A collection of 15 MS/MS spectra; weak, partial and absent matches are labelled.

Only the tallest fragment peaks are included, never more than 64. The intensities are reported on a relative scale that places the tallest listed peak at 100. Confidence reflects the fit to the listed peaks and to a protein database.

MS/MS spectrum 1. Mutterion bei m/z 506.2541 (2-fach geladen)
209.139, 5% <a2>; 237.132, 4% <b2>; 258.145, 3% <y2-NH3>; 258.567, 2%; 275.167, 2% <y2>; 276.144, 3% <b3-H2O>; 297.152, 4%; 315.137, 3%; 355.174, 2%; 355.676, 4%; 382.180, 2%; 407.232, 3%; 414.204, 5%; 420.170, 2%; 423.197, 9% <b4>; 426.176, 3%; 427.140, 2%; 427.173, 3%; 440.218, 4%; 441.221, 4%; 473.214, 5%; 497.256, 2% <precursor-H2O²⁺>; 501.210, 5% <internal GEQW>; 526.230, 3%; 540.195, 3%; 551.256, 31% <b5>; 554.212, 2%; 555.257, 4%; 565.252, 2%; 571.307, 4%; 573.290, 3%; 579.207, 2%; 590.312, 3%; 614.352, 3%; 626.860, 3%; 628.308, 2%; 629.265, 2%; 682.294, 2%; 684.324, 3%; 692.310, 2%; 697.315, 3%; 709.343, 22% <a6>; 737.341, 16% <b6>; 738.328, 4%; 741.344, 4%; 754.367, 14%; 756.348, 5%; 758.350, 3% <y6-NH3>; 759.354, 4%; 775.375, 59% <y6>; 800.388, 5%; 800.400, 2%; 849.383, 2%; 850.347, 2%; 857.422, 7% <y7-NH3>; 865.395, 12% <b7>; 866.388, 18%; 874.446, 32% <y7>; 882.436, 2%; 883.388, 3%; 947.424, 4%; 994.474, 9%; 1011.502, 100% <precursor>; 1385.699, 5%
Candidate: HVGEQWQK
Conf.: 99%
Could also be: -
Mods: none
Precursor error: +0.3 ppm
Matched intensity: 64%
Backbone bonds with an ion: 6 of 7

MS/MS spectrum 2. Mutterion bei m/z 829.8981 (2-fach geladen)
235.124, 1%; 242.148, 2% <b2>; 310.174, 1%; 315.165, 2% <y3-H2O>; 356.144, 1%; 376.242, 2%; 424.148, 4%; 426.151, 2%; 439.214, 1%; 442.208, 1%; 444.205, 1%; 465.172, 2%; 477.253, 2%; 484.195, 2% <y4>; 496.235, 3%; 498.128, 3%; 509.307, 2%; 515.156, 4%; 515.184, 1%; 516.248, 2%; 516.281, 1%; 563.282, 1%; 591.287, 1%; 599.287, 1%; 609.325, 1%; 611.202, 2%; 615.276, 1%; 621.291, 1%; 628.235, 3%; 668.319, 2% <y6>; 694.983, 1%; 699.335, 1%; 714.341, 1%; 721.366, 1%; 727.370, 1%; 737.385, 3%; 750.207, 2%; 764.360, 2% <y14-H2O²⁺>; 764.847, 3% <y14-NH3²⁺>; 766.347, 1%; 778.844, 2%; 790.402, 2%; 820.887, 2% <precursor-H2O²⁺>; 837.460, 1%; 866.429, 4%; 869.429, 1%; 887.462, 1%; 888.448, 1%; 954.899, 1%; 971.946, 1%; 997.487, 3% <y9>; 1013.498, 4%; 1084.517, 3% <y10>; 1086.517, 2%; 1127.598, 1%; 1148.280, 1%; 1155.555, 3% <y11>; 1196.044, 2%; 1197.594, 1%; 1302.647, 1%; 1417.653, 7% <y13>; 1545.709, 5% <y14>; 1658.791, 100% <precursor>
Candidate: LQDFASTVEALEEGK plus a sodium ion in place of a proton (+21.982 Da), site not determined
Conf.: 90%
Could also be: -

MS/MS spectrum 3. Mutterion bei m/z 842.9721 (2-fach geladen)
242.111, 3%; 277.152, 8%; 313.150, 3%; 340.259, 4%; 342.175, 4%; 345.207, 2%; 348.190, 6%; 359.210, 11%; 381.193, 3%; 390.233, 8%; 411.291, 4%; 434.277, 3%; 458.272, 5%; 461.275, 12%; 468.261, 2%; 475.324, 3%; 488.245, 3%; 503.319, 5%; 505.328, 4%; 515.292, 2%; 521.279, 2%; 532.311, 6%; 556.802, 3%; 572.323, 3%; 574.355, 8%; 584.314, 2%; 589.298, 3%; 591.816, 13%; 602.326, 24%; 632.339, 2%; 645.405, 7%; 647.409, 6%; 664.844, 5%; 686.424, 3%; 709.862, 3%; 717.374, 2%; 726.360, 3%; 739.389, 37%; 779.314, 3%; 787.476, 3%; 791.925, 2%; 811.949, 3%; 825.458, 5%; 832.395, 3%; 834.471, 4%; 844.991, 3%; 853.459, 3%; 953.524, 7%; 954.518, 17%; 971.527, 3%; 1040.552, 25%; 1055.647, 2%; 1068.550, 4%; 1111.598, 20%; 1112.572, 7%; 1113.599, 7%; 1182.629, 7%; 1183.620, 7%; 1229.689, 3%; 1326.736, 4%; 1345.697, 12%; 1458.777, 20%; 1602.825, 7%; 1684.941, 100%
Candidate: unassigned

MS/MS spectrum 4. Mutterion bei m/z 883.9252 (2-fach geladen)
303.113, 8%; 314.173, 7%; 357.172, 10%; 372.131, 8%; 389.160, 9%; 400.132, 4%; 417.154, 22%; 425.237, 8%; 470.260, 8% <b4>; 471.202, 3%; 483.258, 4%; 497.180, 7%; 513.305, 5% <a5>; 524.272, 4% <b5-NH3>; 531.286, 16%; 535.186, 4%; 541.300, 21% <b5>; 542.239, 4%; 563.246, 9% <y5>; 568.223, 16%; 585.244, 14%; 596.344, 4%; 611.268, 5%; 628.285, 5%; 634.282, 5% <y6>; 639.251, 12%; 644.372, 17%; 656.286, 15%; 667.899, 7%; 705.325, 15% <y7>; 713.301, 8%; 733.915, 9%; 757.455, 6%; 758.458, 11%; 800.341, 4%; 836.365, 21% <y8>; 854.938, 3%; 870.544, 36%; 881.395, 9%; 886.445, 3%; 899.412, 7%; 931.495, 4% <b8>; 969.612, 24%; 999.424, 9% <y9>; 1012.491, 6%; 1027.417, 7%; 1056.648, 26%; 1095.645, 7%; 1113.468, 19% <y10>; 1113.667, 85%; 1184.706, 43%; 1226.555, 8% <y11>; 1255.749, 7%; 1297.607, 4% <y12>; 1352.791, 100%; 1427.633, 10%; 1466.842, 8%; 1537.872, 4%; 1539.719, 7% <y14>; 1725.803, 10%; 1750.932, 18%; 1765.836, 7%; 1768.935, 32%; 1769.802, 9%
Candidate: LNLEAINYMAAD[-18.0106]GDFK
Conf.: 40%
Could also be: LNLEAINYMAADGD[-18.0106]FK (confidence 40%); other (confidence 20%)
Same sequence; the site is what is uncertain.

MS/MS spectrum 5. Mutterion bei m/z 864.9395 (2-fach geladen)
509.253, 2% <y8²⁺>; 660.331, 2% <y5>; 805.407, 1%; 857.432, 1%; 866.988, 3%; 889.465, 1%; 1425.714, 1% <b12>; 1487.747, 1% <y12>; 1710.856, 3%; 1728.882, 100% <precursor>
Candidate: IQLVEEELDRAQ[+0.9840]ER
Conf.: 80%
Could also be: other (confidence 20%)

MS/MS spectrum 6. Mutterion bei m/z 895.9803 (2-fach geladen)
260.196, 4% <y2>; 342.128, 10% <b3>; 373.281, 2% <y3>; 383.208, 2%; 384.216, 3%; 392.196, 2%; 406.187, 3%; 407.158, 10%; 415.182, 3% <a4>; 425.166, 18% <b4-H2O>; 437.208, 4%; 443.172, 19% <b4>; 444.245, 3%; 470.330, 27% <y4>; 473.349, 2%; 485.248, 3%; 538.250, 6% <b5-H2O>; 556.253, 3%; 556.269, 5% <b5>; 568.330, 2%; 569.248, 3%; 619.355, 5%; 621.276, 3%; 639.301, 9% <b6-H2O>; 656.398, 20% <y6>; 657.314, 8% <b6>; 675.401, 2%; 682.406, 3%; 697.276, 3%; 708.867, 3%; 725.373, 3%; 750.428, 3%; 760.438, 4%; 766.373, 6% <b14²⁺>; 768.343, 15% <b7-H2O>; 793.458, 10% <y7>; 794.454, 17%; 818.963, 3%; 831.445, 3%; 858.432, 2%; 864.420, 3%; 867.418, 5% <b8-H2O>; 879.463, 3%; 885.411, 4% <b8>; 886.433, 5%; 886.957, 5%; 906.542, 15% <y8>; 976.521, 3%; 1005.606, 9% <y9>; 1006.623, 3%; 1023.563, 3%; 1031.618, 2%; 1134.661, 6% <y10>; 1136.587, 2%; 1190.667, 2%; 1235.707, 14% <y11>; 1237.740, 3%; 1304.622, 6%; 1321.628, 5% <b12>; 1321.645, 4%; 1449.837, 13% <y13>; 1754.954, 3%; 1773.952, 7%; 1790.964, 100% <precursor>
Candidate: [+26.0157]-EGETITEVIHGEPIIK
Conf.: 85%
Could also be: other (confidence 15%)
Mods: an acetaldehyde adduct on the N-terminus
Precursor error: -0.1 ppm
Matched intensity: 70%
Backbone bonds with an ion: 11 of 15

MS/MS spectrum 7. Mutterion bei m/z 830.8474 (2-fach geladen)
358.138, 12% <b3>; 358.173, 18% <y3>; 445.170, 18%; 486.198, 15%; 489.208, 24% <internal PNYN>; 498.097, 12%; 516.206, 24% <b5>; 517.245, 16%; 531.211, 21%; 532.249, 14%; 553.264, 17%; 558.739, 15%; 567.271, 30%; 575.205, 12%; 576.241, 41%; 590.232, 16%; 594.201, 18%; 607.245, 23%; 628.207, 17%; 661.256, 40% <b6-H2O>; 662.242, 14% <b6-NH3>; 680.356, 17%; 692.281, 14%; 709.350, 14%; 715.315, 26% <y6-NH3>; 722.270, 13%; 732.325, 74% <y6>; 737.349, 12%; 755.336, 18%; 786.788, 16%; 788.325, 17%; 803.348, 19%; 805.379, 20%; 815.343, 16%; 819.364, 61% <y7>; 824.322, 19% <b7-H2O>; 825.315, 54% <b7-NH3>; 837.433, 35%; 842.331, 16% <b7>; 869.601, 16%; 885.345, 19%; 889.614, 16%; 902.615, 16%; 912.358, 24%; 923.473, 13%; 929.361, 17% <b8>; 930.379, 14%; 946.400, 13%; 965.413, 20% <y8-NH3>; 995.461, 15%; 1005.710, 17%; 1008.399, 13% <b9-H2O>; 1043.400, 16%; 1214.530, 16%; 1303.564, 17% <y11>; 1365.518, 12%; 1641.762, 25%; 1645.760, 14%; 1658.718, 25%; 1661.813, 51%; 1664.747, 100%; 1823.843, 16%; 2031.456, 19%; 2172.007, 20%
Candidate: NNEGTYYSPNYNPQ
Conf.: 85%
Could also be: other (confidence 15%)
Mods: none
Precursor error: +0.1 ppm
Matched intensity: 32%
Backbone bonds with an ion: 5 of 13

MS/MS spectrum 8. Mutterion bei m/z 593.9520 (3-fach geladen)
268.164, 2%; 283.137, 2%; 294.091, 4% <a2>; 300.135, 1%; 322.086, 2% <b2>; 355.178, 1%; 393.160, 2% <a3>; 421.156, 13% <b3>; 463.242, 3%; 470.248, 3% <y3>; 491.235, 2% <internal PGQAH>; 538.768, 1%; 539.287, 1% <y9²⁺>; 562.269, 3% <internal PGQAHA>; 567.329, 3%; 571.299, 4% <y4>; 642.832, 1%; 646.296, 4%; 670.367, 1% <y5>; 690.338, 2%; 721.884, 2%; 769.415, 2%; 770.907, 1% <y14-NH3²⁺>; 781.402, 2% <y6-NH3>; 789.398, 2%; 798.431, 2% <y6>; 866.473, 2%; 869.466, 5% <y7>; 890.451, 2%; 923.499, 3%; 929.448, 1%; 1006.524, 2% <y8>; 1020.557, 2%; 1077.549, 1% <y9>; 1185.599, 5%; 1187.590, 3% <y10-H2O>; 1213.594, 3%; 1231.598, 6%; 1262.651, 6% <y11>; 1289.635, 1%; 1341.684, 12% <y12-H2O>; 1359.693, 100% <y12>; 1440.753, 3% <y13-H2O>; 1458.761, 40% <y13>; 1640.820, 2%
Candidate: C[+119.0041]VVPGQAHAQVTWHK
Conf.: 85%
Could also be: other (confidence 15%)
Mods: cysteinylation on C1
Precursor error: -0.2 ppm
Matched intensity: 80%
Backbone bonds with an ion: 10 of 14

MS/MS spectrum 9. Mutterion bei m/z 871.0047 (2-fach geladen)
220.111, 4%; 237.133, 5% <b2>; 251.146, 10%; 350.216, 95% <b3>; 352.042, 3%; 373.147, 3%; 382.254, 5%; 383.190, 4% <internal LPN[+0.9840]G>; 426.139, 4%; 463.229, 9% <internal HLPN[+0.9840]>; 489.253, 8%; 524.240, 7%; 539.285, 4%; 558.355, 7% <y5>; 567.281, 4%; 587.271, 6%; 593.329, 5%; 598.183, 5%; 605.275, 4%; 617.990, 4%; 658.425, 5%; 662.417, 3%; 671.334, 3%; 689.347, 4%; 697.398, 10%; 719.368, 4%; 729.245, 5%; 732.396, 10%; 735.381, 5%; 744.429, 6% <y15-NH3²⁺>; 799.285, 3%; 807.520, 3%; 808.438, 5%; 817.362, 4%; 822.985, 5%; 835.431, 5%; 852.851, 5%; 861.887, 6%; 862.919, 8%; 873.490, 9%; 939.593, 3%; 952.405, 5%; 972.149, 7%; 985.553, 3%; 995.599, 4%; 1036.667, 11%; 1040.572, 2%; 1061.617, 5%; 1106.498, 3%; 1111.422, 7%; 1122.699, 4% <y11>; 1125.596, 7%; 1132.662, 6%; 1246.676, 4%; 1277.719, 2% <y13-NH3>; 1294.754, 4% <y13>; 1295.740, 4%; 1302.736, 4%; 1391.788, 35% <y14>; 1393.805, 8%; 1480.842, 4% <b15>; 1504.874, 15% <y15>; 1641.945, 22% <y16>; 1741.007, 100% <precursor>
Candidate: VHLPN[+0.9840]GSPIPAVLLANK
Conf.: 25%
Could also be: other (confidence 75%)

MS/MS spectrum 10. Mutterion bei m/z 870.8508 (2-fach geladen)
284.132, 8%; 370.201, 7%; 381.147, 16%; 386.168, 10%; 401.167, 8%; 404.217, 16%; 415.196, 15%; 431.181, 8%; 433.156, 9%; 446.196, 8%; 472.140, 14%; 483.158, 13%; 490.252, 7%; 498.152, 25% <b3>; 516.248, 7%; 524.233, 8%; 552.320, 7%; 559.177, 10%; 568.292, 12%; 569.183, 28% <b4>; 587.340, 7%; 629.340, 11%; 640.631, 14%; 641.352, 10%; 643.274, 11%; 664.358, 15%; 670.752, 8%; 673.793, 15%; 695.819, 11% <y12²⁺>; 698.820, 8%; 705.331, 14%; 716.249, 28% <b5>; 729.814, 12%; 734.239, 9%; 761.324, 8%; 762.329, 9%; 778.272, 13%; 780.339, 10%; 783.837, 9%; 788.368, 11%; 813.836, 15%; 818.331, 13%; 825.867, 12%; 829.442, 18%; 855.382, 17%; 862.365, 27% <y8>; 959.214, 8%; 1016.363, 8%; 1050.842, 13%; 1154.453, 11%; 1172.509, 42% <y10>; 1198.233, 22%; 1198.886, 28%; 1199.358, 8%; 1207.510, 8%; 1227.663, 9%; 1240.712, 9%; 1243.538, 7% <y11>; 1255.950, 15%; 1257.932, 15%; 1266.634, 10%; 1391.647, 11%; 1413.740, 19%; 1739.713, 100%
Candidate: C[+119.0041]QFAFYGGESGYHR
Conf.: 40%
Could also be: other (confidence 60%)

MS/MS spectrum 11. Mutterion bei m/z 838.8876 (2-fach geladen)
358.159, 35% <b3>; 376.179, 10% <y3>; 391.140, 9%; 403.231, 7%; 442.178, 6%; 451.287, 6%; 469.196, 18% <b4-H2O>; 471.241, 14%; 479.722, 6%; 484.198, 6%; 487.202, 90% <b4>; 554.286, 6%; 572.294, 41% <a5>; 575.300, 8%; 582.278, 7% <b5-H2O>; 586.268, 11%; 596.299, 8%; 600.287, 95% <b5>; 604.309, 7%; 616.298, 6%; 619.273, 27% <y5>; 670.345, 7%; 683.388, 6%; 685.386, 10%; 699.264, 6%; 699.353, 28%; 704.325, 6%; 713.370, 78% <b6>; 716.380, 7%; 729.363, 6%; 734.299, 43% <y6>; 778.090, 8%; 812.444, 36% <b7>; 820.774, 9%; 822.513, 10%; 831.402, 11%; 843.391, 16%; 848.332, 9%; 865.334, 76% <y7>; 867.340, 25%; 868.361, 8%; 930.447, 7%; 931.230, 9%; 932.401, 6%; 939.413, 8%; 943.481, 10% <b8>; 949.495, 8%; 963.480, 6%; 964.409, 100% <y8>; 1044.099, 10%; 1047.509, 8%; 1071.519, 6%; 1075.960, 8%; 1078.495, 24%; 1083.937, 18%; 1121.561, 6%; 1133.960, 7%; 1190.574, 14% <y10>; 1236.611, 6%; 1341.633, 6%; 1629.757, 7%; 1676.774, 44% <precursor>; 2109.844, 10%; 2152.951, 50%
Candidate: LEDEILVMDDQNN[+0.9840]K
Conf.: 55%
Could also be: LEDEILVMDDQN[+0.9840]NK (confidence 40%)
Same sequence; the site is what is uncertain.

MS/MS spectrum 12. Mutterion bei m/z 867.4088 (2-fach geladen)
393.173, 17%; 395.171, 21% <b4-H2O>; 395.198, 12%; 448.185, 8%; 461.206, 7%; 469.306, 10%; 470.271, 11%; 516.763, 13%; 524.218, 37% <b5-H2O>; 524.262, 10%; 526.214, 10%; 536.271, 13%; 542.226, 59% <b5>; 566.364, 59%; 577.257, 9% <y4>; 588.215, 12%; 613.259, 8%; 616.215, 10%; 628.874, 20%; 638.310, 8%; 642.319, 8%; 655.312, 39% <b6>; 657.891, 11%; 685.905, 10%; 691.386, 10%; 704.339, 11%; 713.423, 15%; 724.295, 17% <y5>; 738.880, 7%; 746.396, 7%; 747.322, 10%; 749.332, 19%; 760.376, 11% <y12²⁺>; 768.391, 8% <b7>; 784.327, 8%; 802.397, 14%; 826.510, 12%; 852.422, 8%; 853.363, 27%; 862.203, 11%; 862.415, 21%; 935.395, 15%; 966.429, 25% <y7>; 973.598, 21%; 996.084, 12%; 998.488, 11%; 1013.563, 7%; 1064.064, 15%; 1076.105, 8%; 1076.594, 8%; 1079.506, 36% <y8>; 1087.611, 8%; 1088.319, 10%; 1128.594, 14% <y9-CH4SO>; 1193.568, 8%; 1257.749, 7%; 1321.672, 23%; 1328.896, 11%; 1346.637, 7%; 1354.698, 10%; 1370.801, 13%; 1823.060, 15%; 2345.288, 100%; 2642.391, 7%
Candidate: [+26.0157]-MGPTELLIEM[+15.9949]EDWK
Conf.: 40%
Could also be: other (confidence 60%)

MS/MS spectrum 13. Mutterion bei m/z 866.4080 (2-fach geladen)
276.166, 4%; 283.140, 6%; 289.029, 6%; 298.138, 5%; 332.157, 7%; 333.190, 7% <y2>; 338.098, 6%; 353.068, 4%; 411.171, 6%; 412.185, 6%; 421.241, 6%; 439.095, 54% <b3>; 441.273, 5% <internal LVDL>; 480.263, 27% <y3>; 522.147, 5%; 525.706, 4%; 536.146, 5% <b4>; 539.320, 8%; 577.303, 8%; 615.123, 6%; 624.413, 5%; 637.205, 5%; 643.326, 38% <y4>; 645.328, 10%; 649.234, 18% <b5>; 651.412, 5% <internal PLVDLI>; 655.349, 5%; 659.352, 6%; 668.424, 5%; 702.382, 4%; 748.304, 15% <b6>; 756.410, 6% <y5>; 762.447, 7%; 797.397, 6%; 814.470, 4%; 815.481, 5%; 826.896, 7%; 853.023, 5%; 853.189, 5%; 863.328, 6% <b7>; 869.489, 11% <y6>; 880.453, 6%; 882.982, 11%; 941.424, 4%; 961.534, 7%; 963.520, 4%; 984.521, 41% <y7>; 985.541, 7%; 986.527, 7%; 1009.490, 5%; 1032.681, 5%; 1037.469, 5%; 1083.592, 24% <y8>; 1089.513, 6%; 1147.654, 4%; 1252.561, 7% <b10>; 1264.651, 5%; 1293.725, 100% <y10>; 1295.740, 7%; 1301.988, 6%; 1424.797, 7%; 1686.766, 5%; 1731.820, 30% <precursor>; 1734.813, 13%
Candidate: C[+119.0041]SEPLVDLIYFWK
Conf.: 85%
Could also be: other (confidence 15%)
Mods: cysteinylation on C1
Precursor error: -1.9 ppm
Matched intensity: 59%
Backbone bonds with an ion: 9 of 12

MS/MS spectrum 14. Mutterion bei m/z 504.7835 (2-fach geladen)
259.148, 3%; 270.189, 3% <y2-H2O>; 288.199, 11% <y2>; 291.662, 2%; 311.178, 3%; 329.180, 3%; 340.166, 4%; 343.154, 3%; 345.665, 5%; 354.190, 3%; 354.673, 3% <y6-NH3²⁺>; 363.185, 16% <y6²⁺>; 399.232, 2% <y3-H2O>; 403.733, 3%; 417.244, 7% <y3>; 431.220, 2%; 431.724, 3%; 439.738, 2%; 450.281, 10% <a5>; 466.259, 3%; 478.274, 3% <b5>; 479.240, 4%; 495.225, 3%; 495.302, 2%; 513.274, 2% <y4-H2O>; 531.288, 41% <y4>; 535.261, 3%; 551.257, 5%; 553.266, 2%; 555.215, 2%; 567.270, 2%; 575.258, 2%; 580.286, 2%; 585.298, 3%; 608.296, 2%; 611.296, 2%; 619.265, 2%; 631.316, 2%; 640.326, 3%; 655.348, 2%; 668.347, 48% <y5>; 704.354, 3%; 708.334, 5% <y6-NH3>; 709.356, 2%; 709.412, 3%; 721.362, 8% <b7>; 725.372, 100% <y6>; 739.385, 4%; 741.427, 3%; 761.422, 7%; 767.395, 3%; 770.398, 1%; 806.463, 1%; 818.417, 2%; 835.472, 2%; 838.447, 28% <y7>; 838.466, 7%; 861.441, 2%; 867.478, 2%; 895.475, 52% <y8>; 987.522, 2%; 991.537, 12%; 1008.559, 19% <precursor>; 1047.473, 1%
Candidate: LGLGHNQ[+0.9840]IR
Conf.: 95%
Could also be: -
Mods: deamidation on Q7
Precursor error: +1.2 ppm
Matched intensity: 72%
Backbone bonds with an ion: 7 of 8

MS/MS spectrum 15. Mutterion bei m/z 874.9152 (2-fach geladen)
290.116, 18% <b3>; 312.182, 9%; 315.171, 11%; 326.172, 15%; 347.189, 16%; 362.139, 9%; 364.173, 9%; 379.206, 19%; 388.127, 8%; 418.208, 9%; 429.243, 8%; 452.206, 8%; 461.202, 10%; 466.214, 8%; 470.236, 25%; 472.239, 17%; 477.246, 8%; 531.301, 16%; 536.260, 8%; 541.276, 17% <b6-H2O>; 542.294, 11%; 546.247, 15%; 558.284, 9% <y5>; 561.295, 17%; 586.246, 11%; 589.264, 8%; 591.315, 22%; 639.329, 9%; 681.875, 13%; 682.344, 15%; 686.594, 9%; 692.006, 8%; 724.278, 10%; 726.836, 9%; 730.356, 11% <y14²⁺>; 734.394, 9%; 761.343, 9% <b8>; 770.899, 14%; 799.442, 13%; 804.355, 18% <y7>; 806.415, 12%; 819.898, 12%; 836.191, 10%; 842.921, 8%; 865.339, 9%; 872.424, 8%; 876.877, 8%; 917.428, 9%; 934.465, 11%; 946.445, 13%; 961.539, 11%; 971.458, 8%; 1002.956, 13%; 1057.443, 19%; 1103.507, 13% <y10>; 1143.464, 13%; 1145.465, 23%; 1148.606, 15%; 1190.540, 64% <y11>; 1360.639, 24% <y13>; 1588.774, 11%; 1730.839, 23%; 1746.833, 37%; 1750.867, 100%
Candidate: MASVGLSDIAMDTTVTH
Conf.: 90%
Could also be: -
Mods: none
Precursor error: +2.2 ppm
Matched intensity: 19%
Backbone bonds with an ion: 7 of 16

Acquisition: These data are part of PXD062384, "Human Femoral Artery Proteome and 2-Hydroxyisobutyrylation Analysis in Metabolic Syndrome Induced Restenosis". Sample origin: Homo sapiens. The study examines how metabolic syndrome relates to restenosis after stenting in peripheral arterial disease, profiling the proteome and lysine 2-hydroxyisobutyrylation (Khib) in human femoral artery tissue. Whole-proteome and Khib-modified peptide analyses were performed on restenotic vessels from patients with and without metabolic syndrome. Cleaved with trypsin. Analysis was carried out on timsTOF Pro. Fragment m/z values are singly charged equivalents where a charge could be assigned, and as recorded otherwise.